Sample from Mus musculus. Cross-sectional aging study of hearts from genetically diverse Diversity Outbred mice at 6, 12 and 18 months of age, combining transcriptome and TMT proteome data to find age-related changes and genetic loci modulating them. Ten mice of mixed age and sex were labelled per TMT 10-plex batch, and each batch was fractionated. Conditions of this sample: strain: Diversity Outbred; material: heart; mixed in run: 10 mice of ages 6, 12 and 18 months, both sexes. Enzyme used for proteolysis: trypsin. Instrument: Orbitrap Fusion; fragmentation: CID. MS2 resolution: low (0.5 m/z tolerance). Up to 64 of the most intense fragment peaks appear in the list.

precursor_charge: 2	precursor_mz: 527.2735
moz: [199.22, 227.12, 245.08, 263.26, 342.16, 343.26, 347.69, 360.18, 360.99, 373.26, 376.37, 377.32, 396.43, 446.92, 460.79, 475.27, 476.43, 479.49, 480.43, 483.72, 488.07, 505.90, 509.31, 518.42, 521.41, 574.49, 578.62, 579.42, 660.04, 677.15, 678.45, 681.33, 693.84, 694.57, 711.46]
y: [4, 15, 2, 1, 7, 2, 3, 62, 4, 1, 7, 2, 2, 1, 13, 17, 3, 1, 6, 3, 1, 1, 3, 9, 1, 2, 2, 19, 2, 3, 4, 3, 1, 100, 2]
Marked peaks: 360.18 (y3+ +EDP), 475.27 (y4+ +D), 480.43 (b2+ +[TMT6plex]-IH), 579.42 (b3+ +V), 694.57 (b4+ +D), 342.16 (y3-H2O+), 460.79 (b6-H2O++), 518.42 (prec-H2O++), 360.99 (y3+ isotope), 476.43 (y4+ isotope)
Candidate: [TMT6plex]-IHVDEDP - 80%
Neutral mass: 1052.532 Da